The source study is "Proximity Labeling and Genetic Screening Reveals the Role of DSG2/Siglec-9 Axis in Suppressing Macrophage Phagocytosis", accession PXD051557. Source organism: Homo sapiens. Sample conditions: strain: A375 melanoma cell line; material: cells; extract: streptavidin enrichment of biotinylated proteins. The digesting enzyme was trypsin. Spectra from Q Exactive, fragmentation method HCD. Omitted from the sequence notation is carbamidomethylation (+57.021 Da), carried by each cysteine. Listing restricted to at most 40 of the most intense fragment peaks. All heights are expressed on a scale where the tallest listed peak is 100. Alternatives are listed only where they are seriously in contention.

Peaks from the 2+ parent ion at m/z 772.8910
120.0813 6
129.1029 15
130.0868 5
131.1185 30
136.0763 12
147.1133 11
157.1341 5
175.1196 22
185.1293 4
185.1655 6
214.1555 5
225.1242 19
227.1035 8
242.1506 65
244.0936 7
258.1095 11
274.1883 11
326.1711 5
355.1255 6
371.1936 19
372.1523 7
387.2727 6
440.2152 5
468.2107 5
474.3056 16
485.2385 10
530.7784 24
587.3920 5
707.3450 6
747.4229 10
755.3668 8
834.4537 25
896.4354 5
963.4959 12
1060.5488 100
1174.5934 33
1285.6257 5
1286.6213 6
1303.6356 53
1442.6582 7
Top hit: LQENPESCLSIVR
Certainty: 0.99
Mods: only the fixed ones
Formula: C64H109N19O23S
Theoretical neutral mass: 1543.7664 Da
Mass error: +0.7 ppm
Intensity explained: 79%
Backbone bonds with an ion: 11 of 12
Source protein: Transcription termination factor 1 (TTF1, Q15361)
Residues: 701-713
Precursor neutral mass: 1543.767 Da
Fragment assignments: 175.1196 y1, 214.1555 a2, 225.1242 b2-NH3, 227.1035 internal PE, 242.1506 b2, 244.0936 internal EN, 258.1095 internal QE, 274.1883 y2, 371.1936 b3, 372.1523 internal QEN, 387.2727 y3, 468.2107 b4-NH3, 474.3056 y4, 485.2385 b4, 530.7784 y9(2+), 587.3920 y5, 707.3450 y12-H2O(2+), 747.4229 y6, 834.4537 y7, 963.4959 y8, 1060.5488 y9, 1174.5934 y10, 1285.6257 y11-H2O, 1286.6213 y11-H2O+i, 1303.6356 y11